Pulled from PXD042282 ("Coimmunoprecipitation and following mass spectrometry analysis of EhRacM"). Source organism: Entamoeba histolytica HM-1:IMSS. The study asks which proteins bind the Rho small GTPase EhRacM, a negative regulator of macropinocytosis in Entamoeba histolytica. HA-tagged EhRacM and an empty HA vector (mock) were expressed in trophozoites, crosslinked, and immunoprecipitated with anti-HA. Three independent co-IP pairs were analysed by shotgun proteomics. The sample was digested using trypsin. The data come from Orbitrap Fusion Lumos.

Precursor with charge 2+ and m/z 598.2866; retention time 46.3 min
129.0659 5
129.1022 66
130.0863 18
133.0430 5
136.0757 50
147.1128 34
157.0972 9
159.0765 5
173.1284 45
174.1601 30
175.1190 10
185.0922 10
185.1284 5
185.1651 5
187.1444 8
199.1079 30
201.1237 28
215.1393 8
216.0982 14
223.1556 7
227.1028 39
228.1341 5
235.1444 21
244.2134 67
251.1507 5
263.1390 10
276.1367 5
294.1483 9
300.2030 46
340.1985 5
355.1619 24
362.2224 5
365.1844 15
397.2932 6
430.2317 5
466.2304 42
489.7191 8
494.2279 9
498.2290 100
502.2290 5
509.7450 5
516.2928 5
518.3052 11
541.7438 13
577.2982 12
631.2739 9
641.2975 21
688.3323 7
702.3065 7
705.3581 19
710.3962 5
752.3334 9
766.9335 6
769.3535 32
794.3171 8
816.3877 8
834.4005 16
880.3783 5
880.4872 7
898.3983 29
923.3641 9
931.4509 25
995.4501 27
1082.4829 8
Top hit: ISPEQFEAM[+15.9949]K
Confidence: 99%
Could also be: none
Mods: oxidation on M9; Theoretical neutral mass: 1194.5591 Da; Precursor error: -0.4 ppm; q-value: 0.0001; From protein: Uncharacterized protein (EHI_173480, C4M6I7); Organism: Entamoeba histolytica; Stretches of unproven order: none
Assigned peaks: 147.1128 y1; 294.1483 y2; 365.1844 y3; 494.2279 y4; 641.2975 y5; 769.3535 y6; 898.3983 y7; 995.4501 y8; 498.2290 y8++; 1082.4829 y9; 541.7438 y9++; 201.1237 b2; 129.1022 y1-H2O; 130.0863 y1-NH3; 276.1367 y2-H2O; 430.2317 y4-CH4SO; 577.2982 y5-CH4SO; 705.3581 y6-CH4SO; 752.3334 y6-NH3; 834.4005 y7-CH4SO; 931.4509 y8-CH4SO; 466.2304 y8-CH4SO++; 489.7191 y8-NH3++; 509.7450 y9-CH4SO++; 173.1284 a2; 355.1619 internal-PEQ; 502.2290 internal-PEQF; 631.2739 internal-PEQFE; 702.3065 internal-PEQFEA